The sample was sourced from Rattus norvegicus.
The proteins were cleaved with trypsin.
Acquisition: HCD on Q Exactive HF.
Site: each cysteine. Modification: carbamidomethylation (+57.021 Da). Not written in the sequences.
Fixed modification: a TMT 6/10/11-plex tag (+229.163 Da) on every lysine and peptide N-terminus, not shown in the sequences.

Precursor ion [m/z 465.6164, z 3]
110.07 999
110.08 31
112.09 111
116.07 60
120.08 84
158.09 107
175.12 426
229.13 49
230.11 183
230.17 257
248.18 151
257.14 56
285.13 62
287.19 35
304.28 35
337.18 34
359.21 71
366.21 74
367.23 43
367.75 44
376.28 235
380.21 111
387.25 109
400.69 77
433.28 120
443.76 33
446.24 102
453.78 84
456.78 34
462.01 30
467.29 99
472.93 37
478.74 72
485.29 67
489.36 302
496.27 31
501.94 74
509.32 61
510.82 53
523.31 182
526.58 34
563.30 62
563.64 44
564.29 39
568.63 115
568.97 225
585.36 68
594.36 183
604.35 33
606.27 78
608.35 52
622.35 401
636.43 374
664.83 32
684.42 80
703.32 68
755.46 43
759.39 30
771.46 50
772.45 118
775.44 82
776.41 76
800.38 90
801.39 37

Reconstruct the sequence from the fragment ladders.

Precursor record: m/z 465.6164 | charge 3+ | neutral mass 1393.827 Da.

y series, C-terminal end first, starting from the mass of water plus a proton (19.018):
y1 376.28: +357.26 = K(+229.16)
y2 489.36: +113.08 = L/I
y3 636.43: +147.07 = F
The gap from the last y ion to the whole peptide (MH+) is 758.40, which corresponds to a gap that this step does not resolve

Reading from the N-terminal end, the b series starts at a proton (1.007):
b1 287.19: +286.18 = G with the terminal +229.16
b3 485.29: +198.10 = possibly P + T (order not shown)
b4 622.35: +137.06 = H

Joining the ladders at b 622.35 and y 636.43: 137.06 = H

Putting the steps together: G{198.10}HHFLK. This is not a full sequence. Each L may be isoleucine.

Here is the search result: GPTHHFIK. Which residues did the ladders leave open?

- PT: calculated 198.100, observed 198.10
Peptide mass: 1393.824 Da (calculated).

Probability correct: 99%
Annotation: imm. H at 110.07; b4+ at 622.35; y3+ at 636.43; y2+ at 489.36; whole tag at 230.17; y1+ at 376.28; a4+ at 594.36; b5++ at 380.21; y4++ at 387.25; b3-H2O+ at 467.29; imm. F at 120.08; b3+ at 485.29; b1+ at 287.19
Probable co-eluting peptide: FKGDRPPCSPSR, charge 4, m/z 466.26; its peaks: y1+ at 175.12; y3+ at 359.21; y4+ at 446.24; y5+ at 606.27; y6+ at 703.32; y7+ at 800.38